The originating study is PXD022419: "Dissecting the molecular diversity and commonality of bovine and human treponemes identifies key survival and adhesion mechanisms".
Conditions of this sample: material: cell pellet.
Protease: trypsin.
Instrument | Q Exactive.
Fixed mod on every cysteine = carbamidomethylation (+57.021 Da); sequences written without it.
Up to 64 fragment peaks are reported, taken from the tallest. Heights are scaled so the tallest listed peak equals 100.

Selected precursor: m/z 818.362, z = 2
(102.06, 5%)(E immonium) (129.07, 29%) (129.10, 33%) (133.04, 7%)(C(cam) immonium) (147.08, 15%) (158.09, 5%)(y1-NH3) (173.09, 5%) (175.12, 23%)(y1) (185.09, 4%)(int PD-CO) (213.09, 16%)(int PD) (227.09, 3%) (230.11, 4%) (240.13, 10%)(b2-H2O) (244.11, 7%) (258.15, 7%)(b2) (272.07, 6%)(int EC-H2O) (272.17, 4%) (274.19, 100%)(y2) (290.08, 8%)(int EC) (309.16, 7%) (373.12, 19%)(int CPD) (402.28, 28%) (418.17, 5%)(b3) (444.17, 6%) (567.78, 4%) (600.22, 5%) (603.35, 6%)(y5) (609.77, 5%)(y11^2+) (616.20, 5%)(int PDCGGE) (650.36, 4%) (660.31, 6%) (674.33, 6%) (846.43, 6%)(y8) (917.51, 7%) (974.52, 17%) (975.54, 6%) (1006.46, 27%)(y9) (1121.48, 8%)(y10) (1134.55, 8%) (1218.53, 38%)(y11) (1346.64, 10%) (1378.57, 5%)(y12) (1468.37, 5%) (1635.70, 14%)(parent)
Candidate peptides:
1) KECPDCGGELTDVR (0.99)
Modifications: only the fixed ones
Explained intensity: 60%
Cleavages seen: 8 of 13
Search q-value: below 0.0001
Measured neutral mass: 1634.709 Da